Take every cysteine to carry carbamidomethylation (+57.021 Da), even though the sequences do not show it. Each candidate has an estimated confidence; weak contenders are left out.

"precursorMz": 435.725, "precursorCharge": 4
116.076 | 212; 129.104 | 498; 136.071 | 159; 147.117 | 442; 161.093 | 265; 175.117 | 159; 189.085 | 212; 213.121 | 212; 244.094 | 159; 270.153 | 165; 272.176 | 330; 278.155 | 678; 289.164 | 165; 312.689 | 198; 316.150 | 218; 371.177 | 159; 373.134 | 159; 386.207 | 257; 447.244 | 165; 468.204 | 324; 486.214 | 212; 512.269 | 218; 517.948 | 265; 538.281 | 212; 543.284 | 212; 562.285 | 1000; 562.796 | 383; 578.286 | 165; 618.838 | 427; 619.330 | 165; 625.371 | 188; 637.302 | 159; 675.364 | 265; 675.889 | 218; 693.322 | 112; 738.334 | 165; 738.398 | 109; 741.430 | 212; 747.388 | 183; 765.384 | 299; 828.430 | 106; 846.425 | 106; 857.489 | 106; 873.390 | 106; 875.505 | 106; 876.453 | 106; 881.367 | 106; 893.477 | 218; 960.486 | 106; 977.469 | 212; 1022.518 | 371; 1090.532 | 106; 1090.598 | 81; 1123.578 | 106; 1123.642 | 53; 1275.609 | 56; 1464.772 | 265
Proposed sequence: STSDIITEKKETEMK
Match confidence: secure
Not ruled out: n/a
Modified residues: none
Formula: C72H126N18O29S
Calculated mass: 1738.8659 Da
Intensity explained: 43%
Fragment annotation: 129.10 y1-H2O, 161.09 a2, 189.09 b2, 278.16 y2, 316.15 int. SDI, 373.13 b4-H2O, 447.24 y7++, 486.21 b5-H2O, 562.29 y9++, 618.84 y10++, 675.36 y11++, 765.38 y6, 876.45 y7-NH3, 893.48 y7, 1022.52 y8, 1123.58 y9, 1464.77 y12

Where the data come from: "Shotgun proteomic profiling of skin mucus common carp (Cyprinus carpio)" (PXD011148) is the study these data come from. Organism: Cyprinus carpio. Mucus solubilized in urea/thiourea/CHAPS lysis buffer, sonicated; 1D SDS-PAGE, silver staining, in-gel trypsin digestion; nano-LC on a 25 cm PepMap C18 column, TripleTOF 5600+ with IDA library runs and SWATH quantification. Conditions of this sample: material: skin mucus; treatment: Ichthyophthirius multifiliis exposure by cohabitation; time: 9 days post-exposure; group: exposed 9 days. Digested with trypsin. MS/MS acquired on TripleTOF 5600.